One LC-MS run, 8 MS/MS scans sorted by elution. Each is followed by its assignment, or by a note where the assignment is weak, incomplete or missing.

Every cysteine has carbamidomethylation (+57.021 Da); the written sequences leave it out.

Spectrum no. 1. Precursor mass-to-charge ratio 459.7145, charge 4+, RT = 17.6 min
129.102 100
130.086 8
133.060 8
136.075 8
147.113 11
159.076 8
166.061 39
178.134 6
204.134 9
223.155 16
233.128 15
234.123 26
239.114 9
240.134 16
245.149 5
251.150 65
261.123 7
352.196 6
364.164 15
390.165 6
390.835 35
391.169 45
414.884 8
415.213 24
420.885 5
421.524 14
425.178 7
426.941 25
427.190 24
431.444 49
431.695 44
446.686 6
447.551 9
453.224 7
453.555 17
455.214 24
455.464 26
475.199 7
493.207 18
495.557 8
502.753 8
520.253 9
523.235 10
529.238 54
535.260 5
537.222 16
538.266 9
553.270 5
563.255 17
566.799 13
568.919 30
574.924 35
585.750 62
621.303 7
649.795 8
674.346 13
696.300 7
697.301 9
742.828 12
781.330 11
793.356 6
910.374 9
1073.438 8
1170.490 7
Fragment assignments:
  129.102 y1-H2O+
  130.086 y1-NH3+
  136.075 imm(Y)
  147.113 y1+
  159.076 internal-TG
  204.134 y2+
  223.155 a2+
  233.128 internal-PY-CO
  239.114 internal-HT
  251.150 b2+
  261.123 internal-PY
  352.196 b3+
  364.164 y3+
  390.165 internal-PYE
  390.835 y9+++
  391.169 y6++
  425.178 internal-HTGE
  431.444 y14++++
  431.695 y14++++ isotope
  446.686 y7-H2O++
  455.214 parent-H2O++++
  455.464 parent-H2O++++ isotope
  475.199 y4-H2O+
  493.207 y4+
  495.557 y12+++
  520.253 b5-H2O+
  529.238 y13+++
  537.222 y8++
  538.266 b5+
  574.924 y14+++
  585.750 y9++
  621.303 y5+
  649.795 y10++
  742.828 y12++
  781.330 y6+
  793.356 y13++
  910.374 y7+
  1073.438 y8+
  1170.490 y9+
Leading candidate: IHTGEKPYECKECGK, probability 50%; LHTGEKPYECKECGK, probability 50%

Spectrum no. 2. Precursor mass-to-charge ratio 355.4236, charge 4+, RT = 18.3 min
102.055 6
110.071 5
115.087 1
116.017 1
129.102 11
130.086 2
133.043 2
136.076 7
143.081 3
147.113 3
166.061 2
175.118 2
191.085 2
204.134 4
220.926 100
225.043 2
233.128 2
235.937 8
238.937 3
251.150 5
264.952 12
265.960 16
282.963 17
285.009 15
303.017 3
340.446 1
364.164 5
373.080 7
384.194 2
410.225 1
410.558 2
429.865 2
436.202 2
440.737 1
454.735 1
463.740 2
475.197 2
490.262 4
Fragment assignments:
  102.055 imm(E)
  110.071 imm(H)
  129.102 y1-H2O+
  130.086 y1-NH3+
  133.043 imm(C(cam))
  136.076 imm(Y)
  147.113 y1+
  204.134 y2+
  251.150 b2+
  364.164 y3+
  454.735 b8-H2O++
  463.740 b8++
  475.197 y4-H2O+
Leading candidate: IHTGEKPYECGK, probability 90%
Matched intensity: 20%

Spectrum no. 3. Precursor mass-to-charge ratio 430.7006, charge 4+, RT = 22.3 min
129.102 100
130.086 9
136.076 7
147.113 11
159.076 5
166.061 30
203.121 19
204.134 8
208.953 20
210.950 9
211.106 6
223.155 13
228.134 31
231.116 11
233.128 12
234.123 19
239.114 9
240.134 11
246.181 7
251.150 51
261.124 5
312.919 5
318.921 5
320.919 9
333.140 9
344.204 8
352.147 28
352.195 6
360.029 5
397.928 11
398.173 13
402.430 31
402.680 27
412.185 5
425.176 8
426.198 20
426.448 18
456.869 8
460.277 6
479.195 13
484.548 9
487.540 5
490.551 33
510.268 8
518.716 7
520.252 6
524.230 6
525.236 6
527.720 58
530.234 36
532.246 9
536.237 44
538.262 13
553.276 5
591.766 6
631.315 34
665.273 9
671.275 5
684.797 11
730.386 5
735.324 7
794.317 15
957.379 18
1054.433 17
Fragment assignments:
  129.102 y1-H2O+
  130.086 y1-NH3+
  136.076 imm(Y)
  147.113 y1+
  223.155 a2+
  251.150 b2+
  352.195 b3+
  402.430 y14++++
  402.680 y14++++ isotope
  425.176 internal-HTGE
  426.198 parent-H2O++++
  426.448 parent-NH3++++
  456.869 y12+++
  479.195 y8++
  490.551 y13+++
  520.252 b5-H2O+
  525.236 b14+++
  527.720 y9++
  536.237 y14+++
  538.262 b5+
  591.766 y10++
  684.797 y12++
  735.324 y13++
  794.317 y7+
  957.379 y8+
  1054.433 y9+
Leading candidate: IHTGEKPYACGQCAK, probability 90%
Matched intensity: 56%
Organism: Homo sapiens

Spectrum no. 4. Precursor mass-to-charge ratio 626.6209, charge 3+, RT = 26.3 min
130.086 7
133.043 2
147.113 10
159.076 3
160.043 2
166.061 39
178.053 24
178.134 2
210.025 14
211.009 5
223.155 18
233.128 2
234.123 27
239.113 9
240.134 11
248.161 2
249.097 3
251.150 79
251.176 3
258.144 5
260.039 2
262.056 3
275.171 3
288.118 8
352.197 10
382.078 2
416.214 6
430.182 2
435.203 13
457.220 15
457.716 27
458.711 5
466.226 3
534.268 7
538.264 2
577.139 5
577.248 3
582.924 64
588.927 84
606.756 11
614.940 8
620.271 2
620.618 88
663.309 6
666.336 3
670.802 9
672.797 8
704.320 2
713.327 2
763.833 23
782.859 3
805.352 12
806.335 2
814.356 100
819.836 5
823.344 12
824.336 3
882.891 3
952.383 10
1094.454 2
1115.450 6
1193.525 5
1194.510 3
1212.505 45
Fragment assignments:
  130.086 y1-NH3+
  133.043 imm(C(cam))
  147.113 y1+
  159.076 internal-TG
  223.155 a2+
  239.113 internal-HT
  251.150 b2+
  258.144 y2-NH3+
  275.171 y2+
  288.118 internal-TGE
  352.197 b3+
  416.214 internal-TGEK
  435.203 y3+
  534.268 y4+
  538.264 b5+
  588.927 y14+++
  606.756 y9++
  620.618 parent-H2O+++
  663.309 y5+
  670.802 y10++
  672.797 b11++
  713.327 b12-H2O++
  763.833 y12++
  805.352 y13-H2O++
  814.356 y13++
  823.344 y6+
  882.891 y14++
  952.383 y7+
  1115.450 y8+
  1212.505 y9+
Leading candidate: IHTGEKPYECEVCQK, probability 99%
Matched intensity: 66%
Organism: Homo sapiens

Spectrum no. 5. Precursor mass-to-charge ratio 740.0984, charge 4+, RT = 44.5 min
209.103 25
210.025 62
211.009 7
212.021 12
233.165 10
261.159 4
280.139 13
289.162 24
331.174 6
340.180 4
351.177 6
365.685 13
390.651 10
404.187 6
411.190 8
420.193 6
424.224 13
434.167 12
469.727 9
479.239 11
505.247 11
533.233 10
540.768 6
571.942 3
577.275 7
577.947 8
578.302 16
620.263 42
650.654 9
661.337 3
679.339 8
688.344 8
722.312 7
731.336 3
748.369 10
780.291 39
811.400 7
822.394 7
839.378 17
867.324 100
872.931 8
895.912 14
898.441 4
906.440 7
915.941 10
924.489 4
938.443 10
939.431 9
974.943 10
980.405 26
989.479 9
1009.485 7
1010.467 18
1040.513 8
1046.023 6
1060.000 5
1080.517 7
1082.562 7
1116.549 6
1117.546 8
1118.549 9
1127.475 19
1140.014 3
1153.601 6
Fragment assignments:
  209.103 b2+
  233.165 internal-FL-CO
  261.159 internal-FL
  280.139 b3+
  289.162 y2+
  331.174 b7-H2O++
  340.180 b7++
  351.177 b4+
  390.651 y6++
  404.187 y3+
  411.190 b8-H2O++
  420.193 b8++
  434.167 y7++
  469.727 b9++
  479.239 b5+
  505.247 b10++
  533.233 y4+
  540.768 b11++
  577.947 b17+++
  578.302 b6+
  620.263 y5+
  661.337 b7-H2O+
  679.339 b7+
  780.291 y6+
  839.378 b8+
  867.324 y7+
  895.912 y15++
  915.941 b18++
  938.443 b9+
  939.431 y16++
  974.943 y17++
  980.405 y8+
  989.479 b19++
  1009.485 b10+
  1010.467 y18++
  1046.023 b20++
  1060.000 y19++
  1080.517 b11+
  1127.475 y9+
  1140.014 y20++
Leading candidate: AHAAQVTCVAASPHKDSVFLSCSEDNR, probability 99%
Matched intensity: 71%
Organism: Homo sapiens

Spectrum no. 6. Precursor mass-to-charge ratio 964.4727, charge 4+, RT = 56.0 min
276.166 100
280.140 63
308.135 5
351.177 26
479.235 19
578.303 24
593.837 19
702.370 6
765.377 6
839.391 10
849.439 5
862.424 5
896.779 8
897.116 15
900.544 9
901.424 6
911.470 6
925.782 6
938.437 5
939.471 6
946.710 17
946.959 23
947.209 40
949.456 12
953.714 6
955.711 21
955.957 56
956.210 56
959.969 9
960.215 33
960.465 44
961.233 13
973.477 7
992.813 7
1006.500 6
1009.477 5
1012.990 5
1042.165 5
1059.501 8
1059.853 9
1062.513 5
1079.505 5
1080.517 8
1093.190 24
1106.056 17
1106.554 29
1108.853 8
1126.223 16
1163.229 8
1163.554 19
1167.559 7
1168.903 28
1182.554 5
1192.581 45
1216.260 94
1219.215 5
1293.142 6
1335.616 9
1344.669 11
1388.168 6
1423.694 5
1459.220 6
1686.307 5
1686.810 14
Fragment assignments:
  276.166 y2+
  280.140 b3+
  351.177 b4+
  479.235 b5+
  578.303 b6+
  593.837 y9++
  765.377 b15++
  839.391 b8+
  896.779 y22+++
  897.116 y22+++ isotope
  925.782 y23+++
  938.437 b9+
  939.471 y15++
  946.710 y33++++
  946.959 y33++++ isotope
  947.209 y33++++ 2nd isotope
  949.456 y24+++
  959.969 parent-H2O++++
  960.215 parent-NH3++++
  960.465 parent-NH3++++ isotope
  1009.477 b10+
  1012.990 y16++
  1059.501 y27+++
  1062.513 y17++
  1080.517 b11+
  1093.190 y28+++
  1106.056 y18++
  1106.554 y18++ isotope
  1126.223 y29+++
  1163.554 y19++
  1167.559 b12+
  1168.903 y30+++
  1192.581 y31+++
  1216.260 y32+++
  1344.669 y22++
  1388.168 y23++
  1423.694 y24++
  1459.220 y25++
Leading candidate: AHAAQVTCVAASPHKDSVFLSCSEDNRILLWDTR, probability 99%
Matched intensity: 74%
Organism: Homo sapiens

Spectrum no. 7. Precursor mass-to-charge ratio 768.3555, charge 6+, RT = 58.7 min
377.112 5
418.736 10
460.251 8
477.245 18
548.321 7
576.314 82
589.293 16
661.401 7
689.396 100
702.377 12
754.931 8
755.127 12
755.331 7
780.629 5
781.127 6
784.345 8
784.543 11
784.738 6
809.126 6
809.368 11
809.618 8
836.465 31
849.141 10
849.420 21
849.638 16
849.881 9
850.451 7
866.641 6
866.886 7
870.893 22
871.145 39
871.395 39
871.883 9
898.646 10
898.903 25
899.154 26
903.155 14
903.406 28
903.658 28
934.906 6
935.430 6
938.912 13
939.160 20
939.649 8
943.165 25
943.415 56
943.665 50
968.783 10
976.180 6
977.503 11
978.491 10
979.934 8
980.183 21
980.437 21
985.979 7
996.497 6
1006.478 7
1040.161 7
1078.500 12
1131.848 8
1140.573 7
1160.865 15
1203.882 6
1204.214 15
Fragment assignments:
  377.112 internal-CES
  418.736 b7++
  460.251 y4+
  477.245 b4+
  548.321 a5+
  576.314 b5+
  589.293 y5+
  661.401 a6+
  689.396 b6+
  702.377 y6+
  836.465 b7+
  968.783 y23+++
  977.503 y8+
  978.491 b8-H2O+
  985.979 y16++
  996.497 b8+
  1006.478 y24+++
  1040.161 y25+++
  1078.500 y26+++
  1131.848 y27+++
  1140.573 y9+
  1160.865 y28+++
  1203.882 y29+++
  1204.214 y29+++ isotope
Leading candidate: HEPLVLFCESCDTLTCRDCQLNAHKDHQYQFLEDAVR, probability 90%
Matched intensity: 39%
Organism: Homo sapiens

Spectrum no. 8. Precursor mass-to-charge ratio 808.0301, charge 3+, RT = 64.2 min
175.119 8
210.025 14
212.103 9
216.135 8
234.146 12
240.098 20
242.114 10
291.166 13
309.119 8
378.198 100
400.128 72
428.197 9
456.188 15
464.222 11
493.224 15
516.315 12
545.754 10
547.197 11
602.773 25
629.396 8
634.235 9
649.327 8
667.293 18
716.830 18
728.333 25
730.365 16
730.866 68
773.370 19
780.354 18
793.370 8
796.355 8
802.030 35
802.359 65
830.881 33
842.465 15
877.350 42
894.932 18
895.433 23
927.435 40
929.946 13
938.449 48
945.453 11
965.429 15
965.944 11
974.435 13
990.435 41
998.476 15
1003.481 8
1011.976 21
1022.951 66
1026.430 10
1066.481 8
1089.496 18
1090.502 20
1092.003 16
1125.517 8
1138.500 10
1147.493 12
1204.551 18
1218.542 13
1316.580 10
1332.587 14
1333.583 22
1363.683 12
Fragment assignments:
  212.103 a2+
  216.135 y2-H2O+
  234.146 y2+
  240.098 b2+
  291.166 y3+
  378.198 y4+
  400.128 b3+
  464.222 y8++
  493.224 y5+
  545.754 y9++
  547.197 b4+
  602.773 y10++
  634.235 b5+
  649.327 y6+
  667.293 y11++
  716.830 y12++
  728.333 y18+++
  773.370 y13++
  780.354 y7+
  802.030 parent-H2O+++
  802.359 parent-NH3+++
  830.881 y14++
  877.350 b7+
  894.932 y15++
  895.433 y15++ isotope
  927.435 y8+
  929.946 y16-NH3++
  938.449 y16++
  965.429 b15++
  990.435 b8+
  1003.481 y17-NH3++
  1011.976 y17++
  1022.951 b16++
  1089.496 b9+
  1090.502 y9+
  1092.003 y18++
  1138.500 b19++
  1204.551 y10+
  1218.542 b10+
  1332.587 b11+
  1333.583 y11+
Leading candidate: [-17.0265]-QQCFSKDIVENYFMRDSGSK, probability 99%
Matched intensity: 77%
Organism: Homo sapiens

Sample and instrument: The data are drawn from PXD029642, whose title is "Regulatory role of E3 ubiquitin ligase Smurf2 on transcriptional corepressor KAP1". Material from Homo sapiens was analysed. Recorded for this sample: strain: HEK293T; material: cells; genotype: FLAG-KAP1 overexpression. The digest was prepared with trypsin. Mass spectrometer Q Exactive, fragmentation HCD.